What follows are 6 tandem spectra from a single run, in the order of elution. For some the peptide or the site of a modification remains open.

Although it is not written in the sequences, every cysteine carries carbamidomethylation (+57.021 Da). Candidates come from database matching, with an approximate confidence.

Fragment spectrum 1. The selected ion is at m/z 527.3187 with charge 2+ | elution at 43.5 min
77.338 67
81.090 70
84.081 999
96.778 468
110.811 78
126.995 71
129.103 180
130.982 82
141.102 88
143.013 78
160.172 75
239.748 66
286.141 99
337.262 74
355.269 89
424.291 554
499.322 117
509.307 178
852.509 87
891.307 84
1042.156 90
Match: KSIYSLKSK 0.60; else other 0.40
Annotation:
84.081	imm. K-NH3
129.103	y1-H2O+

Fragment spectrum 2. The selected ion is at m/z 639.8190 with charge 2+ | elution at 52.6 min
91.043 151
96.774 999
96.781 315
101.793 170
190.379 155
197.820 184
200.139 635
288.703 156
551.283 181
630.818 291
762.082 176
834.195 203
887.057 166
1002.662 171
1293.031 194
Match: QVQSAVDEFQK 0.60; else other 0.40
Annotation:
200.139	a2+
630.818	precursor-H2O++
551.283	y4+

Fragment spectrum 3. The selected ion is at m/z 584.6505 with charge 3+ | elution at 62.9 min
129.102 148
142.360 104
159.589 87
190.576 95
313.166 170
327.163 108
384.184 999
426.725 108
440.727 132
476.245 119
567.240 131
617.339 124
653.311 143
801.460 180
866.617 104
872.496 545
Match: unknown

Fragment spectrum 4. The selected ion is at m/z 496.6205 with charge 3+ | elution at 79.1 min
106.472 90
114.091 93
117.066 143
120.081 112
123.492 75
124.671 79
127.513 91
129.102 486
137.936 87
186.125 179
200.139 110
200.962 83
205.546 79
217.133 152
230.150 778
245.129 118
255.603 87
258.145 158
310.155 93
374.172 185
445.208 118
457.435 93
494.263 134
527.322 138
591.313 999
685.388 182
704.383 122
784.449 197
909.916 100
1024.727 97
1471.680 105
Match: not identified

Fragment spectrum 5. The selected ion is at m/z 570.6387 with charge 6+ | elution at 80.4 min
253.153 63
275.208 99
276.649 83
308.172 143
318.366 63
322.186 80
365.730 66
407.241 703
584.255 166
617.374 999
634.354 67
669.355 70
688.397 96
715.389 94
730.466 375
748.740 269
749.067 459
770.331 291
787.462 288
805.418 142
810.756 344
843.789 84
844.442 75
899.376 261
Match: unknown

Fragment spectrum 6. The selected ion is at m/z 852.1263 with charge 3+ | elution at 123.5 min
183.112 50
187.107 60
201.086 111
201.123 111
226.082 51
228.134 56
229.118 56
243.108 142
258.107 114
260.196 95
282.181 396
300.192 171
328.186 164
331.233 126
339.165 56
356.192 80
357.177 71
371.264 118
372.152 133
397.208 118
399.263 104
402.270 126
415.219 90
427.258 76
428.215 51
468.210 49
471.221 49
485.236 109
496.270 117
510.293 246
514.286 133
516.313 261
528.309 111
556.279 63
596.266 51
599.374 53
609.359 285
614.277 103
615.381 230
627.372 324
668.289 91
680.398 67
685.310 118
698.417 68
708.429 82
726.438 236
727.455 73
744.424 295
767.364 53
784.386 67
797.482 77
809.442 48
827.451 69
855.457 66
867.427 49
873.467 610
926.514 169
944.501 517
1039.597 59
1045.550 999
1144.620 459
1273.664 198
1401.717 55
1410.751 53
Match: no confident match

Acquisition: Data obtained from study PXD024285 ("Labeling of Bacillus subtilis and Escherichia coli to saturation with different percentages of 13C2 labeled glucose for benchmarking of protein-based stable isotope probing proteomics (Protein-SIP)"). Species in the dataset: Escherichia coli and Bacillus subtilis subsp. subtilis 6051-HGW. Benchmark for protein-based stable isotope probing: Escherichia coli and Bacillus subtilis pure cultures were grown to saturation labeling with glucose in which 0 to 10% was replaced by single-carbon labeled 13C2 glucose (eight levels, triplicate cultures). Proteomes were measured to test algorithms estimating 13C content of peptides. Enzyme: trypsin. The instrument was Q Exactive Plus, and the fragmentation method was HCD.